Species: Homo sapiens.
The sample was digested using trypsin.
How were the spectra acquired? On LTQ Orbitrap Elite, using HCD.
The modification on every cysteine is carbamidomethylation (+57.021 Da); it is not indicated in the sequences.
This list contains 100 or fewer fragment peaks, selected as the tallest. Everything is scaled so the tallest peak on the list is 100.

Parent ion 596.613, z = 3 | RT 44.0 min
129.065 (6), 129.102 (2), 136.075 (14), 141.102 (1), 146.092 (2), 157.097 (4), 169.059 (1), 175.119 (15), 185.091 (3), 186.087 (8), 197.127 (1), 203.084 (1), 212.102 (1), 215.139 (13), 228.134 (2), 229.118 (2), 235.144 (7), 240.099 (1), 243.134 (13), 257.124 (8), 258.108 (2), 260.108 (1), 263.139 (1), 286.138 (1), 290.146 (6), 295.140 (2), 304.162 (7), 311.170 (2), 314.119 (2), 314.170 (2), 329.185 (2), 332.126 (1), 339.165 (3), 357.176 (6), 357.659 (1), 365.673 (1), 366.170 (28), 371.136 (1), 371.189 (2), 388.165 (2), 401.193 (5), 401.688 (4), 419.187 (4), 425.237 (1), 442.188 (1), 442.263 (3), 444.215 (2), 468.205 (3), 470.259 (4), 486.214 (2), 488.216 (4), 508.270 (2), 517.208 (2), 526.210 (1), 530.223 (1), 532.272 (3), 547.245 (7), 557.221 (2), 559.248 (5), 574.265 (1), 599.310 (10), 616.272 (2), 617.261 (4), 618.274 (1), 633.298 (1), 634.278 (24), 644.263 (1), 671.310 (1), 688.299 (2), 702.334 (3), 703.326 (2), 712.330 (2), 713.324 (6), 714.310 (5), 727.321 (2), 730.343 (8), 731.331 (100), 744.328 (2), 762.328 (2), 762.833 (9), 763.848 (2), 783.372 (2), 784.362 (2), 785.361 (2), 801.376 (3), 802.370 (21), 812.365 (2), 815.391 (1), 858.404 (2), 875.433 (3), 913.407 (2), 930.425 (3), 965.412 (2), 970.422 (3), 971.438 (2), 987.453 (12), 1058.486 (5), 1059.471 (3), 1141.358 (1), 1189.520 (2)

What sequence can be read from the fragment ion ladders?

The neutral mass is 1786.817 Da for the 3+ precursor at m/z 596.613.

Here is the y series, read from the C-terminus and starting from water plus a proton (19.018):
y1 175.119: +156.101 = R
y2 290.146: +115.027 = D
y3 419.187: +129.041 = E
y4 547.245: +128.058 = Q
y5 634.278: +87.033 = S
y6 731.331: +97.053 = P
y7 802.370: +71.039 = A
y8 930.425: +128.055 = Q
y9 987.453: +57.028 = G
y10 1058.486: +71.033 = A
y11 1189.520: +131.034 = M
Last y ion to MH+: 598.30 = a gap, not read here

b-ion ladder, read starting at the N-terminus, from a single proton (1.007):
b2 243.134: +242.127 = a gap consistent with E + L/I, or K + N
b3 314.170: +71.036 = A
b4 371.189: +57.019 = G
b5 470.259: +99.070 = V
b6 599.310: +129.051 = E
b7 730.343: +131.033 = M
b8 801.376: +71.033 = A
b9 858.404: +57.028 = G

Together the steps give (242.127 Da)AGVEMAGQAPSQEDR, with each open stretch written as its mass.

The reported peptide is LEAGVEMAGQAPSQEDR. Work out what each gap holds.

- LE: calculated 242.127, observed 242.127
The whole peptide comes to 1786.816 Da, against 1786.817 measured.

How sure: 99%
Marked peaks:
y1 +R	175.12
y2 +D	290.15
y3 +E	419.19
y4 +Q	547.25
y5 +S	634.28
y6 +P	731.33
y6^2	366.17
y7 +A	802.37
y7^2	401.69
y8 +Q	930.43
y9 +G	987.45
y10 +A	1058.49
y11 +M	1189.52
b2 +LE	243.13
b3 +A	314.17
b4 +G	371.19
b5 +V	470.26
b6 +E	599.31
b7 +M	730.34
b8 +A	801.38
b9 +G	858.40
y4-NH3	530.22
y5-H2O	616.27
y5-NH3	617.26
y6-H2O	713.32
y6-NH3	714.31
y6-NH3^2	357.66
y7-H2O	784.36
y8-NH3	913.41
y9-NH3	970.42
b7-H2O	712.33
b8-H2O	783.37
a2	215.14
a5	442.26
internal-AG	129.07
internal-GV-CO	129.10
internal-GV	157.10
internal-PS	185.09
internal-GQ	186.09
internal-MA	203.08
internal-AGV	228.13
internal-VE	229.12
internal-QE-H2O	240.10
internal-AGQ	257.12
internal-QE	258.11
internal-MAG	260.11
internal-GVE	286.14
internal-EMA-H2O	314.12
internal-EMA	332.13
internal-EAGV	357.18
internal-MAGQ	388.17
internal-PSQED	557.22